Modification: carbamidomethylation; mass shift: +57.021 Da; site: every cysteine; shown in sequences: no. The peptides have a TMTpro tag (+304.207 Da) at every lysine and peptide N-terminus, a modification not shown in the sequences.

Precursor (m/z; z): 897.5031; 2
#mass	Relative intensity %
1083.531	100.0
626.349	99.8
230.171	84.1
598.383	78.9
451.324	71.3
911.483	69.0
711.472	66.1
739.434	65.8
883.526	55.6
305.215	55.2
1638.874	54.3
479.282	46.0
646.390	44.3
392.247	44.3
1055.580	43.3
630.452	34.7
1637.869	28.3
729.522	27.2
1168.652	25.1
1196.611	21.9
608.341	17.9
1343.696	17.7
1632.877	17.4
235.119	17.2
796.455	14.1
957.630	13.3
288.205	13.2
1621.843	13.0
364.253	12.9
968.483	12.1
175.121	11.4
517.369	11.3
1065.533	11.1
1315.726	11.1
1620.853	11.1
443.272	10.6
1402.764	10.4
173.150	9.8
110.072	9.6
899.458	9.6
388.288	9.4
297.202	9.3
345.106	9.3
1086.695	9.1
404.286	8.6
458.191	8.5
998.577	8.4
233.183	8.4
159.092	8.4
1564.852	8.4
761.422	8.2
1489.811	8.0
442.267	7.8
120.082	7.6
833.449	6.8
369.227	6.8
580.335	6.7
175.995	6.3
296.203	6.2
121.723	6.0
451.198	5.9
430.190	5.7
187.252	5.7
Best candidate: SSFIGDGDIFK
Match probability: 99%
Modifications: only the fixed ones | Error: +3.3 ppm | Explained intensity: 63% | Backbone bonds with an ion: 10 of 10 | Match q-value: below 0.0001 | Taxon: Mus musculus | Measured neutral mass: 1792.992 Da | Residues whose order the peaks leave open: none
Fragment matches: imm F at 120.082 | tag ion at 305.215 | int. GDGD at 345.106 | a1 at 364.253 | b1 at 392.247 | y5++ at 442.267 | y1 at 451.324 | b2 at 479.282 | y2 at 598.383 | b3-H2O at 608.341 | b3 at 626.349 | y3 at 711.472 | b4 at 739.434 | b5 at 796.455 | y5 at 883.526 | b6 at 911.483 | b7 at 968.483 | y7 at 1055.580 | b8-H2O at 1065.533 | b8 at 1083.531 | y8 at 1168.652 | b9 at 1196.611 | y9 at 1315.726 | b10 at 1343.696 | y10 at 1402.764

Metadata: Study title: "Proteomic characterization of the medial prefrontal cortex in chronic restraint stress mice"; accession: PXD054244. Species: Mus musculus. Sample conditions: material: medial prefrontal cortex. The digestion used trypsin. The data come from Orbitrap Fusion Lumos.